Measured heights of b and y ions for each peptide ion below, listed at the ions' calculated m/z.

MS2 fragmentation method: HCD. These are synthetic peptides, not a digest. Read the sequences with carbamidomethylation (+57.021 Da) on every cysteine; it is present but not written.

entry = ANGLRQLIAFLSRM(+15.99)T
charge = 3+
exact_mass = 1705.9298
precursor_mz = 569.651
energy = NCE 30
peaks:
120.066 0.04 (y1);
186.087 0.12 (b2);
243.109 0.03 (b3);
267.101 0.03 (y2);
312.163 0.14 (y5²⁺);
320.680 0.07 (b6²⁺);
377.222 0.19 (b7²⁺);
385.697 0.10 (y6²⁺);
421.215 0.02 (y7²⁺);
423.202 0.09 (y3);
433.764 0.11 (b8²⁺);
469.283 0.10 (b9²⁺);
477.758 0.01 (y8²⁺);
510.234 1.00 (y4);
542.817 0.03 (b10²⁺);
623.318 0.91 (y5);
640.353 0.21 (b6);
676.379 0.05 (y11²⁺);
720.925 0.06 (b13²⁺);
732.921 0.03 (y12²⁺);
753.437 0.87 (b7);
761.432 0.25 (y13²⁺);
770.387 0.71 (y6);
794.443 0.03 (b14²⁺);
818.454 0.05 (y14²⁺);
841.424 0.95 (y7);
866.521 0.35 (b8);
937.558 0.42 (b9);
954.508 0.09 (y8);
1067.592 0.01 (y9);
1084.626 0.16 (b10)

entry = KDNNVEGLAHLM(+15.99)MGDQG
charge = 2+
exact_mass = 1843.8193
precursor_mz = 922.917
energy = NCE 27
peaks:
204.098 0.10 (y2);
244.129 0.11 (b2);
319.125 0.05 (y3);
358.172 0.05 (b3);
376.146 0.05 (y4);
472.215 0.07 (b4);
507.187 0.22 (y5);
539.767 0.11 (b10²⁺);
571.283 0.20 (b5);
596.309 0.13 (b11²⁺);
654.222 0.18 (y6);
669.827 0.36 (b12²⁺);
700.326 0.24 (b6);
735.347 0.27 (b13²⁺);
757.348 0.06 (b7);
763.858 0.17 (b14²⁺);
767.306 0.16 (y7);
821.372 1.00 (b15²⁺);
870.432 0.29 (b8);
885.401 0.53 (b16²⁺);
904.365 0.36 (y8);
941.469 0.31 (b9);
975.402 0.21 (y9);
1078.528 0.25 (b10);
1145.508 0.17 (y11);
1191.612 0.23 (b11);
1274.550 0.21 (y12);
1338.647 0.07 (b12)

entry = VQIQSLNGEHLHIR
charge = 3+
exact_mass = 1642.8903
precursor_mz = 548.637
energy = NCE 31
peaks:
175.119 0.42 (y1);
228.134 0.98 (b2);
288.203 0.17 (y2);
338.206 0.05 (y5²⁺);
341.218 0.11 (b3);
425.262 0.29 (y3);
431.238 0.07 (y7²⁺);
488.260 0.25 (y8²⁺);
538.346 0.17 (y4);
544.802 0.16 (y9²⁺);
588.318 0.68 (y10²⁺);
652.347 0.48 (y11²⁺);
675.405 0.26 (y5);
708.889 1.00 (y12²⁺);
772.918 0.10 (y13²⁺);
861.469 0.29 (y7);
975.512 0.37 (y8);
1088.596 0.12 (y9);
1175.628 0.29 (y10)

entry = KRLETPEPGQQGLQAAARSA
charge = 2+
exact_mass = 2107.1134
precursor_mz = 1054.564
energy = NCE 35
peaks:
177.087 0.10 (y2);
285.203 0.54 (b2);
333.188 0.15 (y3);
398.287 0.12 (b3);
404.225 0.27 (y4);
475.262 0.19 (y5);
527.330 0.63 (b4);
546.299 0.22 (y6);
628.378 0.23 (b5);
632.836 0.09 (b11²⁺);
661.347 0.12 (b12²⁺);
674.358 0.15 (y7);
717.889 0.10 (b13²⁺);
787.442 0.11 (y8);
844.464 0.30 (y9);
854.473 1.00 (b7);
972.522 0.13 (y10);
1008.547 0.09 (b9)

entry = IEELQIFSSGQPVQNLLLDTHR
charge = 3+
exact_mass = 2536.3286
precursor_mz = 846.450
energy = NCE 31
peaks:
175.119 0.15 (y1);
207.116 0.02 (y3²⁺);
243.134 0.91 (b2);
312.178 0.10 (y2);
372.177 1.00 (b3);
377.714 0.01 (y6²⁺);
413.226 0.38 (y3);
434.256 0.01 (y7²⁺);
485.261 0.32 (b4);
491.277 0.02 (y8²⁺);
528.253 0.39 (y4);
555.307 0.06 (y9²⁺);
604.841 0.02 (y10²⁺);
613.319 0.37 (b5);
641.337 0.39 (y5);
653.367 0.67 (y11²⁺);
717.397 0.03 (y12²⁺);
726.403 0.19 (b6);
745.907 0.08 (y13²⁺);
754.421 0.38 (y6);
789.423 0.14 (y14²⁺);
832.939 0.22 (y15²⁺);
867.505 0.14 (y7);
873.472 0.05 (b7);
906.474 0.43 (y16²⁺);
960.504 0.01 (b8);
963.016 0.23 (y17²⁺);
981.548 0.28 (y8);
1027.045 0.11 (y18²⁺);
1083.587 0.06 (y19²⁺);
1104.557 0.01 (b10);
1109.606 0.30 (y9);
1148.108 0.06 (y20²⁺);
1208.675 0.06 (y10);
1212.630 0.01 (y21²⁺);
1232.616 0.04 (b11);
1305.727 0.76 (y11);
1433.786 0.02 (y12);
1490.807 0.05 (y13);
1577.839 0.04 (y14);
1664.871 0.04 (y15);
1811.940 0.01 (y16)

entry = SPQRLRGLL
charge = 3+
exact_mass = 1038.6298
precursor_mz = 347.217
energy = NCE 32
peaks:
132.102 0.23 (y1);
185.092 0.03 (b2);
235.130 0.01 (b4²⁺);
245.186 0.02 (y2);
364.250 0.04 (y6²⁺);
369.722 0.09 (b6²⁺);
398.233 0.11 (b7²⁺);
428.280 0.78 (y7²⁺);
454.775 0.02 (b8²⁺);
458.309 0.08 (y4);
476.806 1.00 (y8²⁺);
571.393 0.12 (y5);
727.494 0.01 (y6)